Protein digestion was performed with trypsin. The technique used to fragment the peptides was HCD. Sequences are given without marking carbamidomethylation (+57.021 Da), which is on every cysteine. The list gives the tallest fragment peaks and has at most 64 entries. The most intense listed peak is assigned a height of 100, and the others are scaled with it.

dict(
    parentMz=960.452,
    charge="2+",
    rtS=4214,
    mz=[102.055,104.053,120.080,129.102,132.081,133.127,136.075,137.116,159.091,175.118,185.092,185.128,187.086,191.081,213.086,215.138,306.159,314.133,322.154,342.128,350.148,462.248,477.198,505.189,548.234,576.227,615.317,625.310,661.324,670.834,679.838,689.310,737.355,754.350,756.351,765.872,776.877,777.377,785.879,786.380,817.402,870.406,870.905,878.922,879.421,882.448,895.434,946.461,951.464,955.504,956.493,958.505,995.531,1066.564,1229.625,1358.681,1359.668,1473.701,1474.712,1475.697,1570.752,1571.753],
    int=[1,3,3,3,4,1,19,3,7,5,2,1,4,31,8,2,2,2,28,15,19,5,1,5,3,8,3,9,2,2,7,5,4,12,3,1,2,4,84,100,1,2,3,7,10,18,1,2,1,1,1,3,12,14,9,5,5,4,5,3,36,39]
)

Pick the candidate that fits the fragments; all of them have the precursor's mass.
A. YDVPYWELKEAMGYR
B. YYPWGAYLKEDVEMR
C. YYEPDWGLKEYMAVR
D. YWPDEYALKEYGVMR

Which one? D, YWPDEYALKEYGVMR. Match counts for b and y ions: 2 for A, 3 for B, 3 for C and 18 for D.

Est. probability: 99%
What each peak is:
102.055 → imm. E
104.053 → imm. M
136.075 → imm. Y
159.091 → imm. W
175.118 → y1
185.092 → int PD-CO
185.128 → int AL
213.086 → int PD
306.159 → y2
322.154 → a2
342.128 → int PDE
350.148 → b2
462.248 → y4
505.189 → int PDEY
576.227 → int PDEYA
615.317 → y10++
625.310 → y5
670.834 → y11-H2O++
679.838 → y11++
689.310 → int PDEYAL
737.355 → y12++
754.350 → y6
776.877 → y13-H2O++
777.377 → y13-H2O++ iso1
785.879 → y13++
786.380 → y13++ iso1
870.406 → y14-NH3++
870.905 → y14-NH3++ iso1
878.922 → y14++
879.421 → y14++ iso1
882.448 → y7
995.531 → y8
1066.564 → y9
1229.625 → y10
1358.681 → y11
1473.701 → y12
1474.712 → y12 iso1
1570.752 → y13
1571.753 → y13 iso1